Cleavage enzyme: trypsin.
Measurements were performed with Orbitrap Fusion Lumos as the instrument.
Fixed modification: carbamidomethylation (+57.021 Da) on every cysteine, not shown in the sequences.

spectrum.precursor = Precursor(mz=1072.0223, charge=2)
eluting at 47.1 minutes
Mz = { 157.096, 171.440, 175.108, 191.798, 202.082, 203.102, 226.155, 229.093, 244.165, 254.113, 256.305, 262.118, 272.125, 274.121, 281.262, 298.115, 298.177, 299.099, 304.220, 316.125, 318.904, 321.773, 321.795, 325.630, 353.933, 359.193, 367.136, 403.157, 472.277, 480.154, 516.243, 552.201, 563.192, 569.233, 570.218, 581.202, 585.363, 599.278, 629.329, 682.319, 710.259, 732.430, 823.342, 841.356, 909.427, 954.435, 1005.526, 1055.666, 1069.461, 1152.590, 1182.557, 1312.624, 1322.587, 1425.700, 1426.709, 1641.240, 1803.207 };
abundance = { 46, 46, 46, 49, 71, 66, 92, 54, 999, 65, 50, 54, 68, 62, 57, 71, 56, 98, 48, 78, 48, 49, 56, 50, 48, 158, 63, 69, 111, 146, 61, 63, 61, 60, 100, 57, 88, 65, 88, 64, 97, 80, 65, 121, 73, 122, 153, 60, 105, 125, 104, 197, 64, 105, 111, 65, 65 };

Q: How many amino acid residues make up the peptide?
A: Residue count: 19.

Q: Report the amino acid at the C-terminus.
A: K = lysine.

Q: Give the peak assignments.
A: 175.11: a2; 202.08: int. SN; 203.10: b2; 226.16: y2-H2O; 229.09: int. NN; 244.17: y2; 272.13: b3-H2O; 274.12: int. LC; 298.12: int. SNN-H2O; 316.13: int. SNN; 359.19: y3; 403.16: int. SNNS; 472.28: y4; 480.15: int. CFGD; 585.36: y5; 732.43: y6; 1005.53: y9; 1152.59: y10; 1312.62: y11; 1425.70: y12; 1426.71: y12 13C

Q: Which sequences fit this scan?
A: TTSNNSLLCFGDTFLLDPK
Confidence: firm, 99%
Other possibilities: none in contention

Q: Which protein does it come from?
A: T9SS type B sorting domain-containing protein (Fjoh_4934, A5FA40), residues 285 to 303.

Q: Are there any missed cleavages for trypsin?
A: It has none.

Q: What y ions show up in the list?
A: y2, y3, y4, y5, y6, y9, y10, y11 and y12.

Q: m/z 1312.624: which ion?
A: Peak at m/z 1312.624, assigned y11: the last 11 residues (CFGDTFLLDPK), charge 1+.